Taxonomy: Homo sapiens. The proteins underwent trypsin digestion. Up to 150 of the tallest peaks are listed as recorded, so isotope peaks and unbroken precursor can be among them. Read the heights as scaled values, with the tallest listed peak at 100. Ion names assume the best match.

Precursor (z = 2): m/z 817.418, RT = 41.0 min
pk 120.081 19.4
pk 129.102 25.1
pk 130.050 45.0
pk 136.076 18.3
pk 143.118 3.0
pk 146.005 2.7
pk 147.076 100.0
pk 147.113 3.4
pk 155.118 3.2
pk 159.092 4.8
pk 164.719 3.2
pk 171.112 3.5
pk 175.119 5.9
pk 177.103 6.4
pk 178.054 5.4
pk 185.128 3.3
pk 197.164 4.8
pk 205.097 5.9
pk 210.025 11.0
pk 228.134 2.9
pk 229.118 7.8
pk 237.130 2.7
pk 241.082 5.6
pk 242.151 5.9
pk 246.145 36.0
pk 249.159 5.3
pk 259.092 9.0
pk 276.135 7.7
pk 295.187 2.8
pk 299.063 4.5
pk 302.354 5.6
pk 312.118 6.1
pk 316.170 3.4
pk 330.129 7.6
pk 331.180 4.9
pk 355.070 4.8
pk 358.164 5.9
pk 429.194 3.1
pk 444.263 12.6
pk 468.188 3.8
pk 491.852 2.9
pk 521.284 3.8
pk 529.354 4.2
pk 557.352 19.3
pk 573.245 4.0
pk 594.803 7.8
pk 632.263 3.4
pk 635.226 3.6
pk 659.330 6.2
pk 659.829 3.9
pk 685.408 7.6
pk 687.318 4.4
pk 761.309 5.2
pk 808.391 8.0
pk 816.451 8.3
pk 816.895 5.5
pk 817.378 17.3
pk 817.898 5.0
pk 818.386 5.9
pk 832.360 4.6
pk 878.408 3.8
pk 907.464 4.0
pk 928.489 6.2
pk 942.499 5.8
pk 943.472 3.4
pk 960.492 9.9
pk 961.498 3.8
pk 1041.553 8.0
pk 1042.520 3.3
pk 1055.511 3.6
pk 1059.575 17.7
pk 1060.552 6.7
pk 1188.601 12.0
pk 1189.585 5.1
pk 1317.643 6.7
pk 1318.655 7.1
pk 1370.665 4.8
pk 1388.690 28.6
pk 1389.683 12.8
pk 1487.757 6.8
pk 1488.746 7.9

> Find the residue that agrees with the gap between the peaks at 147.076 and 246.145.
Spacing 99.069 -> valine (V), residue mass 99.068.

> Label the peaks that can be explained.
147.076: y(1) +Q
246.145: y(2) +V
331.180: b(3) +KMA
444.263: b(4) +L
557.352: b(5) +I
685.408: b(6) +Q
960.492: b(9) +MGS
1059.575: b(10) +V
1188.601: b(11) +E
594.803: b(11)(2+)
1317.643: b(12) +E
659.330: b(12)(2+)
1388.690: b(13) +A
1487.757: b(14) +V
130.050: y(1)-NH3
228.134: y(2)-H2O
229.118: y(2)-NH3
429.194: y(4)-NH3
942.499: b(9)-H2O
943.472: b(9)-NH3
1041.553: b(10)-H2O
521.284: b(10)-H2O(2+)
1370.665: b(13)-H2O
529.354: a(5)
143.118: int. AV-CO
171.112: int. AV
185.128: int. AL
241.082: int. EE-H2O
242.151: int. IQ
259.092: int. EE
312.118: int. EEA-H2O
316.170: int. MAL
330.129: int. EEA
659.829: b(12)(2+) isotope
961.498: b(9) isotope
1318.655: b(12) isotope
1389.683: b(13) isotope

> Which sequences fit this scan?
KMALIQMGSVEEAVQ - 99%

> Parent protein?
Polypyrimidine tract-binding protein 1 (PTBP1, P26599), residues 518 to 532.